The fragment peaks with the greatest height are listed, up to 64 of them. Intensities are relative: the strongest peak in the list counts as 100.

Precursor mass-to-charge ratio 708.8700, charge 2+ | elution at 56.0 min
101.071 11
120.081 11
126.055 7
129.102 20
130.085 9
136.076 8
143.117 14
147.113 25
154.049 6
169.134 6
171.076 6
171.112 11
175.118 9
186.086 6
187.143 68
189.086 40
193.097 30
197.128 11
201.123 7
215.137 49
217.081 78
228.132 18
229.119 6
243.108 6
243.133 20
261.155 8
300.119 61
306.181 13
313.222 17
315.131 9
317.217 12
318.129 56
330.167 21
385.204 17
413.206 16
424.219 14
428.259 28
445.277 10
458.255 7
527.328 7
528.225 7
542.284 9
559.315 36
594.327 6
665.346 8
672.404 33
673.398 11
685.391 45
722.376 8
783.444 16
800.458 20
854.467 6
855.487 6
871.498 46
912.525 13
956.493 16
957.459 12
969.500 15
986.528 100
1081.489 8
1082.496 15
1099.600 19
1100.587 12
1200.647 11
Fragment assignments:
101.071	Imm-Q
129.102	y1-H2O
130.085	y1-NH3
143.117	int. GL-CO
147.113	y1
171.112	int. GL
186.086	int. QG
187.143	int. TI-CO
189.086	a2
197.128	int. TI-H2O
201.123	int. ID-CO
215.137	int. TI
217.081	b2
228.132	int. IN
229.119	int. ID
243.108	int. NQ
300.119	b3-H2O
315.131	int. DAQ
317.217	y3
318.129	b3
330.167	int. TID
413.206	b4-H2O
445.277	y4
528.225	b5-H2O
542.284	y5-NH3
559.315	y5
665.346	y12++
672.404	y6
783.444	y7-NH3
800.458	y7
854.467	y8-NH3
871.498	y8
969.500	y9-NH3
986.528	y9
1082.496	b10-H2O
1099.600	y10
1200.647	y11
Likeliest peptide: SETIDAQINQGLK, very high
Elemental formula: C59H101N17O23
Monoisotopic mass: 1415.7256 Da
Error: -0.1 ppm
Share of listed intensity explained: 72%
Bond coverage: 11 of 12
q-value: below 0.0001
Source protein: Uncharacterized protein YOL098C (YOL098C, Q12496)

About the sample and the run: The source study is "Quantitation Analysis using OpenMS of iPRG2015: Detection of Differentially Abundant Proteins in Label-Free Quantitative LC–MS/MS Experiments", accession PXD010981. Sample origin: Saccharomyces cerevisiae. Yeast tryptic digest (200 ng) spiked with six protein digests; reduced, iodoacetamide-alkylated, trypsin digested; 110 min C18 nanoLC gradient on Easy-nLC 1000; Q Exactive DDA top-10 HCD, profile mode. Sample details: strain: S288c (ATCC 204508); material: tryptic digest of whole cells with spiked-in protein digests; spike-in mixture: sample 1. Peptides were produced with trypsin as the protease. The instrument in this experiment was Q Exactive; ions were fragmented by HCD.